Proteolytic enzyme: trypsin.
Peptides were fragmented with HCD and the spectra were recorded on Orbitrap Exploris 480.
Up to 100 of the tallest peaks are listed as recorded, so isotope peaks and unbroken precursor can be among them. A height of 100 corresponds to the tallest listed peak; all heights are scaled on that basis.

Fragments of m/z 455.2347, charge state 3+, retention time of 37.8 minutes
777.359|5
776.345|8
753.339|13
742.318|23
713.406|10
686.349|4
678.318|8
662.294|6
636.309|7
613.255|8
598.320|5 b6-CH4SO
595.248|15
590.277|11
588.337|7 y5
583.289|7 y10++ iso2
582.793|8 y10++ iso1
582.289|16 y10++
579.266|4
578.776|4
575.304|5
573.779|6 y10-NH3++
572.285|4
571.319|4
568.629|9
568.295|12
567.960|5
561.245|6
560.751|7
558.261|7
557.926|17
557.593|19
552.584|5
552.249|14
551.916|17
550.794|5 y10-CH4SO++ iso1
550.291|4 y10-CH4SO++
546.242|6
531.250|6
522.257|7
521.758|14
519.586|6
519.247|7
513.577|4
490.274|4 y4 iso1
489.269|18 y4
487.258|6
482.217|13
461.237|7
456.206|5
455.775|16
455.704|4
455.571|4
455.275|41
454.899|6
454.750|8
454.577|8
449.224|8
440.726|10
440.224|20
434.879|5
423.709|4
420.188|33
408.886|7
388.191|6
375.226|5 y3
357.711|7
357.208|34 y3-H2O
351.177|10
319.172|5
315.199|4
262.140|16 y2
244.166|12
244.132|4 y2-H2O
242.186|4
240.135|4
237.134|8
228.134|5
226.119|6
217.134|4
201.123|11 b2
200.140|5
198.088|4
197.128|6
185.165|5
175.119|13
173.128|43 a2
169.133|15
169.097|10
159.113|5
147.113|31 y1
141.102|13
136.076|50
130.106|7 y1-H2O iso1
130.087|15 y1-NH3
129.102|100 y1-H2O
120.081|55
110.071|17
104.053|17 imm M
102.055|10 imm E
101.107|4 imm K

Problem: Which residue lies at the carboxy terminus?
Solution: It is lysine (K).

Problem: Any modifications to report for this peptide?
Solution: Yes. To report: oxidation on M6.

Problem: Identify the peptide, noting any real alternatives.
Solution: SLKEGM(ox)NVNLDK
Assignment confidence: high, 99%

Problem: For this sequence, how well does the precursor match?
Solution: Computed m/z 455.2344, giving +0.7 ppm error.

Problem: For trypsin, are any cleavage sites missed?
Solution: 1, C-terminal to K3.